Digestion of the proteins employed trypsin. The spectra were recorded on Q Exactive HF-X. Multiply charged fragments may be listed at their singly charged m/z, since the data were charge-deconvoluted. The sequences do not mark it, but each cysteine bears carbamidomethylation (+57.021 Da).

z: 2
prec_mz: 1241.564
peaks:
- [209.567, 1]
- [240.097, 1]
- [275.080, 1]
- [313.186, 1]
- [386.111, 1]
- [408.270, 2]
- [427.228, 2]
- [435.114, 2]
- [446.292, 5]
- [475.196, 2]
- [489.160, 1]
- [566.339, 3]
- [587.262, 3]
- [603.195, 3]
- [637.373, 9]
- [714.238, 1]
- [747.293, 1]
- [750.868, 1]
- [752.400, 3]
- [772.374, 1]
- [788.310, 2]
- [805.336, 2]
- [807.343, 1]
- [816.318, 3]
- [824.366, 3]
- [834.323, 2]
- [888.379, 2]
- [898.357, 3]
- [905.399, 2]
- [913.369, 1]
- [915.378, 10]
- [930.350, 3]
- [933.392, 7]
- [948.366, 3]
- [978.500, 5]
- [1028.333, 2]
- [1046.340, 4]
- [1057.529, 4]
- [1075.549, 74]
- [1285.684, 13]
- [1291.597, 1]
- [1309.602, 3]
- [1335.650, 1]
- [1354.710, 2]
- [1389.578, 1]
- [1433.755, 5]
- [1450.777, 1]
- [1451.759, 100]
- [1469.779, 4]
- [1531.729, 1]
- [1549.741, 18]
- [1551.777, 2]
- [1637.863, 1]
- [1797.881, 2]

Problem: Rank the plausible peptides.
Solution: {"ALQNCCSVPS[Phospho]PLPPEDAGTGGLR[Label:13C(6)]": "99%"}

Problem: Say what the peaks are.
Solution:
408.270 → y4
566.339 → y6
637.373 → y7
752.400 → y8
978.500 → y10
1075.549 → y11
1285.684 → y13
1549.741 → y15
313.186 → b3
427.228 → b4
587.262 → b5
747.293 → b6
834.323 → b7
933.392 → b8
1057.529 → y11-H2O
1354.710 → y14-H3PO4
1451.759 → y15-H3PO4
1531.729 → y15-H2O
1637.863 → y17-H3PO4
1797.881 → y18-H3PO4
816.318 → b7-H2O
915.378 → b8-H2O
1309.602 → b12-H3PO4
1389.578 → b12-H2O
905.399 → a8
275.080 → int. NC
435.114 → int. NCC
475.196 → int. PS[Phospho]PL